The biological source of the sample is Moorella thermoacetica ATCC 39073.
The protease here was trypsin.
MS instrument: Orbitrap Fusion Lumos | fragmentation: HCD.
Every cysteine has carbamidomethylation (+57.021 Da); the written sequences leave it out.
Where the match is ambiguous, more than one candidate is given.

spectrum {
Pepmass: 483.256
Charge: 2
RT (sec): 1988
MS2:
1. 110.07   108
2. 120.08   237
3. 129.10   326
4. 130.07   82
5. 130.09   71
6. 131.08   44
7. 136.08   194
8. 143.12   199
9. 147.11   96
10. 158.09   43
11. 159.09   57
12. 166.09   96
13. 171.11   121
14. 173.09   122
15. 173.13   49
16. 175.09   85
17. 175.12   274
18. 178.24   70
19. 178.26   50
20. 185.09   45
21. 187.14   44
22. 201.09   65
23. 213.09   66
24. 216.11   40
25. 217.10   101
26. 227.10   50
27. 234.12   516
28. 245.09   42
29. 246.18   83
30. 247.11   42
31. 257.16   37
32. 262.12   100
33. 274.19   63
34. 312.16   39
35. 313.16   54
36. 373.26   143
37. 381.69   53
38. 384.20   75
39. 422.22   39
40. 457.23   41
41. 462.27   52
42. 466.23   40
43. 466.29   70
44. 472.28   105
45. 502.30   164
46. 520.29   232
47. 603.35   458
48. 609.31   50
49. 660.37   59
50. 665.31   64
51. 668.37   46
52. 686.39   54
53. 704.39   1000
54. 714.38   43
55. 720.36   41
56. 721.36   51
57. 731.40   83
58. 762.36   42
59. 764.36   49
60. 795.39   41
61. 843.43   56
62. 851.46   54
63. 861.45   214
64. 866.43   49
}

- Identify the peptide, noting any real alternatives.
  NFTTEVVR
Estimated probability: 0.99

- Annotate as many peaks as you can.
  120.08 [imm(F)], 158.09 [y1-NH3], 175.12 [y1], 234.12 [a2], 245.09 [b2-NH3], 257.16 [y2-NH3], 262.12 [b2], 274.19 [y2], 373.26 [y3], 502.30 [y4], 603.35 [y5], 704.39 [y6], 851.46 [y7]

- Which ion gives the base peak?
  m/z 704.39: y6, the last 6 residues (TTEVVR), charge 1+.

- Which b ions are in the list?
  b2.

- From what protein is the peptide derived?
  DNA topoisomerase (Moth_0349, Q2RLK6), residues 488 to 495 (not unique: other genes encoding it, 1).